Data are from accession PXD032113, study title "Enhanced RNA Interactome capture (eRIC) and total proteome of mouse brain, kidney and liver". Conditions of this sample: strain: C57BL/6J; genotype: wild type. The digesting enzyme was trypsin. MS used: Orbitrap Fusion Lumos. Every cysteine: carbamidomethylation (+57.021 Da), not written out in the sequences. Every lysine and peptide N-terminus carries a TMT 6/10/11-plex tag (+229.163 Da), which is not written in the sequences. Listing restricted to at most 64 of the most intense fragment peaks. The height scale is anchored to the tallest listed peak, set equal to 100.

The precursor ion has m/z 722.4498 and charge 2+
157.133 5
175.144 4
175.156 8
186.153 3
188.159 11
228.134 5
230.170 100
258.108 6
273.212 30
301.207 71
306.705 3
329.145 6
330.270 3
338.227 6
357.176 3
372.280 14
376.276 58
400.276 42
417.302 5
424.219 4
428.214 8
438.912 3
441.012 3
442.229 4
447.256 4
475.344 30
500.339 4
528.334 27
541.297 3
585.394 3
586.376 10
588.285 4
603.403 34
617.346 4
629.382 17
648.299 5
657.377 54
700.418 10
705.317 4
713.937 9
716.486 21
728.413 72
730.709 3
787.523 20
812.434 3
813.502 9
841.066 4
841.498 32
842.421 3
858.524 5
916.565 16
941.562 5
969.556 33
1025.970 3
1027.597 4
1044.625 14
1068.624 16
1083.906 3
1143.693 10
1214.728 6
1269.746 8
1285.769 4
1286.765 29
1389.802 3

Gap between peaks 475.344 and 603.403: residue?
With a residue mass of 128.059, glutamine (Q) matches the gap of 128.059.

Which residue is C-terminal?
Lysine (K).

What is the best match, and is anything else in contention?
AVQEAIQVK - confident, 99%

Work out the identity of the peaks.
228.134 VQ internal | 230.170 intact tag | 258.108 QE internal | 273.212 a1 | 301.207 b1 | 329.145 QEA internal | 357.176 VQE internal | 372.280 a2 | 376.276 y1 | 400.276 b2 | 428.214 VQEA internal | 442.229 QEAI internal | 475.344 y2 | 500.339 a3 | 528.334 b3 | 585.394 y3-18 | 586.376 y3-17 | 603.403 y3 | 629.382 a4 | 657.377 b4 | 700.418 a5 | 713.937 prec-17^2+ | 716.486 y4 | 728.413 b5 | 787.523 y5 | 813.502 a6 | 841.498 b6 | 916.565 y6 | 941.562 a7 | 969.556 b7 | 1027.597 y7-17 | 1044.625 y7 | 1068.624 b8 | 1143.693 y8

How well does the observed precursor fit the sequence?
The computed m/z is 722.4504; the error is therefore -0.8 ppm.